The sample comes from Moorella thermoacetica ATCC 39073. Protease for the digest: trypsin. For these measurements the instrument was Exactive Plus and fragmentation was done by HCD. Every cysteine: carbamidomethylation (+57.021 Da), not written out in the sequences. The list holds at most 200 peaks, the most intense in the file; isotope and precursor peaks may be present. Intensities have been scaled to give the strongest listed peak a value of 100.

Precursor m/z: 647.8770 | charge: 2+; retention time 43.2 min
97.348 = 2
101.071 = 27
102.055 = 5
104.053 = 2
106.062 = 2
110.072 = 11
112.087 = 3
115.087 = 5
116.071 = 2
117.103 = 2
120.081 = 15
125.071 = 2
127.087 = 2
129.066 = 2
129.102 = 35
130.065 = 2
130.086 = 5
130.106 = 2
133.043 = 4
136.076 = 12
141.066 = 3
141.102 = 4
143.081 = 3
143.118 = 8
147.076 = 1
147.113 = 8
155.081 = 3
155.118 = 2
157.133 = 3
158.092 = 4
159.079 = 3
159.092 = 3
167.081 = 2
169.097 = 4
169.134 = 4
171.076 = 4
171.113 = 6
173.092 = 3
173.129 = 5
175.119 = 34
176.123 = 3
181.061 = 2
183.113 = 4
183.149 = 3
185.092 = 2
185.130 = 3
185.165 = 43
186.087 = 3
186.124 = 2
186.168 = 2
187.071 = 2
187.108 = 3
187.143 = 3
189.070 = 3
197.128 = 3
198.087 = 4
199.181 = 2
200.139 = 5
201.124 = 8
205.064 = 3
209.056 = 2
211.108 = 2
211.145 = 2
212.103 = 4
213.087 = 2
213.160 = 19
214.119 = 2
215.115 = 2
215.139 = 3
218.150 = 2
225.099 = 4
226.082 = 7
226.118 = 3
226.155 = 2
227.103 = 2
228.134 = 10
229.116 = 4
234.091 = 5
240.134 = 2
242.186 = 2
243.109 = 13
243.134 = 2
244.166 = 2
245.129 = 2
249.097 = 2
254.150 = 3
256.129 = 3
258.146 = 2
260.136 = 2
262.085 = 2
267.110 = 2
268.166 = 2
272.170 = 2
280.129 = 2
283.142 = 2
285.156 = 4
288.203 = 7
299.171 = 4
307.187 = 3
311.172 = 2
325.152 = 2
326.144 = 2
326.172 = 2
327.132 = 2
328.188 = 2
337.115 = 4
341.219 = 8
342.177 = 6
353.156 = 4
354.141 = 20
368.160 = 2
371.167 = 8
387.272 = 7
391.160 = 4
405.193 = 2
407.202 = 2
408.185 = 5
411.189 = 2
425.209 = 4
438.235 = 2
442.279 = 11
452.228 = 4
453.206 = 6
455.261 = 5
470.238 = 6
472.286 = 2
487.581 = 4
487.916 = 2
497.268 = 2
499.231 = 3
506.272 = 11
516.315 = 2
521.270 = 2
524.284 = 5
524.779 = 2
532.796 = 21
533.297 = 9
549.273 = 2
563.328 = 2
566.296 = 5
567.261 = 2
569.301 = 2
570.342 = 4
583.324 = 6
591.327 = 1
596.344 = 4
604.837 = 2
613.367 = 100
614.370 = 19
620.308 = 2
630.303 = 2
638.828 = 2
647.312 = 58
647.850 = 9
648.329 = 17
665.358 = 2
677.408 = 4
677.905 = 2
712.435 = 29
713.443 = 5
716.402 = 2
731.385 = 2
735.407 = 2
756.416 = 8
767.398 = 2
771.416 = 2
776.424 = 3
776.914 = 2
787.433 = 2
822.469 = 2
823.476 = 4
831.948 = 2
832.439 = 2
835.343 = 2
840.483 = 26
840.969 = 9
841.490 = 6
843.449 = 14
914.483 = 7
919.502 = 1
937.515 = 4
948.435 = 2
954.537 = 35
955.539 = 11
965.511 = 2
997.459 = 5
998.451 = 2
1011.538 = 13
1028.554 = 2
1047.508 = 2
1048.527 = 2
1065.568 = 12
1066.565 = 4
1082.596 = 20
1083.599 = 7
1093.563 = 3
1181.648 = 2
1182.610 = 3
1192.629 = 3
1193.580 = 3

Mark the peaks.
{"175.12": "y(1)", "288.20": "y(2)", "387.27": "y(3)", "516.32": "y(4)", "613.37": "y(5)", "307.19": "y(5)++", "712.44": "y(6)", "954.54": "y(8)", "1082.60": "y(9)", "213.16": "b(2)", "341.22": "b(3)", "455.26": "b(4)", "583.32": "b(5)", "158.09": "y(1)-NH3", "596.34": "y(5)-NH3", "937.52": "y(8)-NH3", "1065.57": "y(9)-NH3", "532.80": "y(9)-H2O++", "438.24": "b(4)-NH3", "566.30": "b(5)-NH3", "665.36": "b(6)-NH3", "185.17": "a(2)", "169.13": "internal VP-CO", "197.13": "internal VP", "200.14": "internal VQ-CO", "201.12": "internal EV-CO", "211.11": "internal EV-H2O", "215.12": "internal QN-CO", "227.10": "internal PE", "228.13": "internal VQ", "229.12": "internal EV", "243.11": "internal QN", "326.17": "internal VPE", "342.18": "internal VQN", "371.17": "internal QNQ", "470.24": "internal VQNQ", "101.07": "imm Q", "102.06": "imm E", "112.09": "imm R-NH3", "176.12": "y(1) iso1", "186.17": "a(2) iso1", "533.30": "y(9)-H2O++ iso1", "614.37": "y(5) iso1", "713.44": "y(6) iso1", "955.54": "y(8) iso1", "1066.57": "y(9)-NH3 iso1", "1083.60": "y(9) iso1"}

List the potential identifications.
IVQNQVPEVLR, 99%
Looks chimeric with: IGNPASWQPAVR [z=2] - b(2) 171.11, b(3) 285.16, y(4) 442.28, y(6) 756.42, y(7) 843.45, y(8) 914.48, y(9) 1011.54